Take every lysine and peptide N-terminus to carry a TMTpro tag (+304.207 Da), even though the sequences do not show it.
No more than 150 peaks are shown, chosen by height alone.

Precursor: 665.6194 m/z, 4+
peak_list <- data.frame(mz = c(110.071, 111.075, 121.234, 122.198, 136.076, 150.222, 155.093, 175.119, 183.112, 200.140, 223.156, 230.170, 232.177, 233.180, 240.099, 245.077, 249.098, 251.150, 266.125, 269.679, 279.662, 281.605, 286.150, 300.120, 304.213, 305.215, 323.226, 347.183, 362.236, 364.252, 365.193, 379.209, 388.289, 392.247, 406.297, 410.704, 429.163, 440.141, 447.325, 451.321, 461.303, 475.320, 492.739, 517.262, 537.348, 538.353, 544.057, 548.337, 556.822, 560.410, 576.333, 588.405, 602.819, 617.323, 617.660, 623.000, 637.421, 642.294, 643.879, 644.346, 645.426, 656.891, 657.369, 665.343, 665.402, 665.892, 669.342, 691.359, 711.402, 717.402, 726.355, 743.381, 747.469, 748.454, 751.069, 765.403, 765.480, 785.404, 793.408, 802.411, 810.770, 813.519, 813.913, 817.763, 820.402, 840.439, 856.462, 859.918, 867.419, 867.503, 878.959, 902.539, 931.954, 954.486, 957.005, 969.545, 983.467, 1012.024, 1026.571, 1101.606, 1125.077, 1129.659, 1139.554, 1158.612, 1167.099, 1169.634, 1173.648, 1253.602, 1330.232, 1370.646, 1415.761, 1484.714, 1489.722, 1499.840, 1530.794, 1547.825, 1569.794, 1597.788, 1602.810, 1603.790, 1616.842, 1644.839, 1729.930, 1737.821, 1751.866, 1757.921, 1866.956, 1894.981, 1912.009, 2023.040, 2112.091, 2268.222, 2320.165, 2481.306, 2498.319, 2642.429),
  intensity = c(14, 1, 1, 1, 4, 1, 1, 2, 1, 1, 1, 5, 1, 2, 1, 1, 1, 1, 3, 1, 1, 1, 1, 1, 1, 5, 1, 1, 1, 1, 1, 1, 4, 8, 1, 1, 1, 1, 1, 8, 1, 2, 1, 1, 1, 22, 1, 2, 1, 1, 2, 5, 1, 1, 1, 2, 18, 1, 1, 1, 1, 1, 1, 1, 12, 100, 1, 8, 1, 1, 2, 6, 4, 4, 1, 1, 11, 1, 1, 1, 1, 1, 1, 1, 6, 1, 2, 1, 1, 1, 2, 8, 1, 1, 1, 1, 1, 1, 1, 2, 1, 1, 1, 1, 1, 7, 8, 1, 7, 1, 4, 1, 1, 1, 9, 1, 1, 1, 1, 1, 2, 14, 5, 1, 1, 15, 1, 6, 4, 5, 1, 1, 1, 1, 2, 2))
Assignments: Imm-H = 110.071; Imm-H isotope = 111.075; Imm-Y = 136.076; internal LH-28 = 223.156; internal DE = 245.077; internal LH = 251.150; internal HQ = 266.125; y2^2+ = 269.679; internal PSD = 300.120; whole tag = 305.215; a1 = 364.252; internal NLH = 365.193; internal LHQ = 379.209; b1 = 392.247; internal PSDE = 429.163; y1 = 451.321; a2 = 461.303; y2 = 538.353; a3 = 548.337; y7-17^2+ = 556.822; b3 = 576.333; y3 = 637.421; b4 = 691.359; internal YKD = 711.402; y4-18 = 747.469; y4-17 = 748.454; y4 = 765.480; b9-18^2+ = 813.913; b5 = 820.402; internal DEYK = 840.439; y5 = 902.539; b6 = 983.467; b12^2+ = 1012.024; y7 = 1129.659; parent^2+ = 1330.232; b7 = 1415.761; b8 = 1530.794; a9 = 1616.842; b9 = 1644.839; a10 = 1729.930; b10 = 1757.921; b11 = 1894.981; b12 = 2023.040; y14 = 2268.222
Best match: SPSDEYKDNLHQVSK (99%)
Mods: only the fixed ones; Calculated monoisotopic mass: 2658.4435 Da; Precursor error: +1.9 ppm; Bond coverage: 13 of 14; Source protein: mRNA turnover protein 4 homolog (Mrto4, Q9D0I8); Position in protein: 80-94; Protein's organism: Mus musculus; Neutral mass: 2658.448 Da; Residues whose order the peaks leave open: P2-S3

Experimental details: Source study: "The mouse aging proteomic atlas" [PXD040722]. Species sampled: Mus musculus. Recorded for this sample: strain: C57BL/6J; genotype: wild type; mixed in run: ages 6, 15, 24 and 30 months. Digestion was done with trypsin. Data were collected on Orbitrap Fusion Lumos.